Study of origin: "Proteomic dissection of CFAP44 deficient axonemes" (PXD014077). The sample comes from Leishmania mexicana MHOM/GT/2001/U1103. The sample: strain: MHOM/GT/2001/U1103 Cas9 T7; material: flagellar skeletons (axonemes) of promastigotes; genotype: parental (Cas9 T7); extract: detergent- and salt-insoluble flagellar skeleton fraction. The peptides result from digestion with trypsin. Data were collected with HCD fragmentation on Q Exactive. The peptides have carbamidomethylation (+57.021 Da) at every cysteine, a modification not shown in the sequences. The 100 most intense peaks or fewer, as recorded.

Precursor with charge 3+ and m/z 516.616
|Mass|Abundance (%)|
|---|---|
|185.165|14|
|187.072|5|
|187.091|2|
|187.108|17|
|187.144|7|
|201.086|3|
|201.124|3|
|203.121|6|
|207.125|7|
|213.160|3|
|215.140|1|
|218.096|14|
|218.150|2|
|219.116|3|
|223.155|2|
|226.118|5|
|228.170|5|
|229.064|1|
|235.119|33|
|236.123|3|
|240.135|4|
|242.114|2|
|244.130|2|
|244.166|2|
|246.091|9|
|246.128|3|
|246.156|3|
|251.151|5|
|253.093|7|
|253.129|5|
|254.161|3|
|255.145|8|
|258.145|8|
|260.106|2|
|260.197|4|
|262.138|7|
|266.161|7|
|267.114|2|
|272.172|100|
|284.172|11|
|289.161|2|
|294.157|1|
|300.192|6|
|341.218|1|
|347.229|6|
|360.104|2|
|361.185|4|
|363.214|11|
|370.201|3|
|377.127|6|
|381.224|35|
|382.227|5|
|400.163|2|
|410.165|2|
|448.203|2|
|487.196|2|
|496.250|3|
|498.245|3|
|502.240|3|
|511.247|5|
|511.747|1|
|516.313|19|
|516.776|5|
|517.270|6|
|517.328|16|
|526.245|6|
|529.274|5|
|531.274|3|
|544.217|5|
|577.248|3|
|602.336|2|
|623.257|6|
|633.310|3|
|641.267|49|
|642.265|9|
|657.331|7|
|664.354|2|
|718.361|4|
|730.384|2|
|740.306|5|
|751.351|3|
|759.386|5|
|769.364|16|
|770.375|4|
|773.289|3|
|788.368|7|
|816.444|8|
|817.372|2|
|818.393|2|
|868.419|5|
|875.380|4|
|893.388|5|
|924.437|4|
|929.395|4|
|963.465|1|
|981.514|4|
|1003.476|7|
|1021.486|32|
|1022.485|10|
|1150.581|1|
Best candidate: SVIVKPGSFHDPHK (99%)
Mods: none
Molecular formula: C71H110N20O19
Theoretical neutral mass: 1546.8256 Da
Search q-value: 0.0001
Source protein: Cell division control protein 73 C-terminal domain-containing protein (LMXM_36_3980, E9ATI0)
Location: 225-238
Observed mass: 1546.826 Da
Order taken from the database: S1-V2, V4-K5, S8-F9, H13-K14
Peak assignments: [(187.11, "b2"), (266.16, "y2-H2O"), (284.17, "y2"), (300.19, "b3"), (341.22, "b7^2"), (363.21, "y3-H2O"), (381.22, "y3"), (382.23, "y3+i"), (496.25, "y4"), (502.24, "y9-H2O^2"), (511.25, "y9^2"), (511.75, "y9^2+i"), (633.31, "y5"), (924.44, "y8"), (1003.48, "y9-H2O"), (1021.49, "y9"), (1022.49, "y9+i"), (1150.58, "b11-NH3")]